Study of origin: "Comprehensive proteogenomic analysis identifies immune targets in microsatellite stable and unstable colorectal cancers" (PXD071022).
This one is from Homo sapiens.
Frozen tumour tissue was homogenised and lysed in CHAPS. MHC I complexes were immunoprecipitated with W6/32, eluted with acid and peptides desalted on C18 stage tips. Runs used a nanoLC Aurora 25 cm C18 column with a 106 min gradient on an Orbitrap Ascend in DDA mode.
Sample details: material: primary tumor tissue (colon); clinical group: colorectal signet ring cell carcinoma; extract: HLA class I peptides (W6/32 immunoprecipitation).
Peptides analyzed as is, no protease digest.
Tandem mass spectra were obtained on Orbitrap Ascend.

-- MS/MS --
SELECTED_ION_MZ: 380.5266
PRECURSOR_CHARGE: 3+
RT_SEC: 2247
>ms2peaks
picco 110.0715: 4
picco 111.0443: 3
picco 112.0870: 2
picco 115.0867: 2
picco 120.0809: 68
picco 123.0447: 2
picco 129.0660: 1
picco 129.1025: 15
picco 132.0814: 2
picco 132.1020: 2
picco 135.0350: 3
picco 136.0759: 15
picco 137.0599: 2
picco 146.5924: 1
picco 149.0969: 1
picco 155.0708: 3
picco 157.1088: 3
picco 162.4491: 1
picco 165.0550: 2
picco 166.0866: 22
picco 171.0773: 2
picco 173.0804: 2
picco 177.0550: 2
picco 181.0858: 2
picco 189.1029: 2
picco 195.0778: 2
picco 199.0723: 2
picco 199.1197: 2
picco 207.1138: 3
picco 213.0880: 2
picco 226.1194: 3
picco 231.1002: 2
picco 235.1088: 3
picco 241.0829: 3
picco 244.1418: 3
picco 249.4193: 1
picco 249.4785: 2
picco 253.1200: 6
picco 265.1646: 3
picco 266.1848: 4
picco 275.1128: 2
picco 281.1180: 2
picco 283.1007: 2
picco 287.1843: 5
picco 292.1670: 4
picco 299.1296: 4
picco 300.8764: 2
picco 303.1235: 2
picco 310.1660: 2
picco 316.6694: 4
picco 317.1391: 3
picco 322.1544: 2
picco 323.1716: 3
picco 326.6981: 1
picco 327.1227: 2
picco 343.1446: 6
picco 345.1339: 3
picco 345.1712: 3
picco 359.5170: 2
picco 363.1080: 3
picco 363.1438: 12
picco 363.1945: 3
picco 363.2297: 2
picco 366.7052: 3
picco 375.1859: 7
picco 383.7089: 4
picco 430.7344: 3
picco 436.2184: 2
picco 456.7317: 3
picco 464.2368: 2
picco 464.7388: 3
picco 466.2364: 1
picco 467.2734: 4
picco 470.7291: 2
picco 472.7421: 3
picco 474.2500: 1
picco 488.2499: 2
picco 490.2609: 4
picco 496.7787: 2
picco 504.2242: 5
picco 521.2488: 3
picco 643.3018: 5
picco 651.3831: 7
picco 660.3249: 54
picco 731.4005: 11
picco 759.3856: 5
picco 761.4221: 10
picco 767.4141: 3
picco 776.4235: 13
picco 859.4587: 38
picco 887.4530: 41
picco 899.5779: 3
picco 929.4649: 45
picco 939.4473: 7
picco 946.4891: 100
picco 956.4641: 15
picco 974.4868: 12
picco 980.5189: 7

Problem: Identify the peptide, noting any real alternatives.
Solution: RSMERVQSF
Assignment confidence: 99%
Also possible: none found

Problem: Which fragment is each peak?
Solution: y1 at 166.0866; y2 at 253.1200; b2 at 244.1418; b3 at 375.1859; b4 at 504.2242; b5 at 660.3249; b6 at 759.3856; b7 at 887.4530; b8 at 974.4868; y2-H2O at 235.1088; y5-NH3++ at 310.1660; b5-NH3 at 643.3018; b5-NH3++ at 322.1544; b8-H2O at 956.4641; a6 at 731.4005; a7 at 859.4587; a8 at 946.4891; Imm-R-NH3 at 112.0870; Imm-F at 120.0809

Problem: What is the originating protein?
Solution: Phosphatidylinositol 4-phosphate 3-kinase C2 domain-containing subunit alpha (PIK3C2A, O00443), residues 1077 to 1085.

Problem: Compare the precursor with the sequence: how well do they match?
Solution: Error +2.3 ppm vs. calculated m/z 380.5257.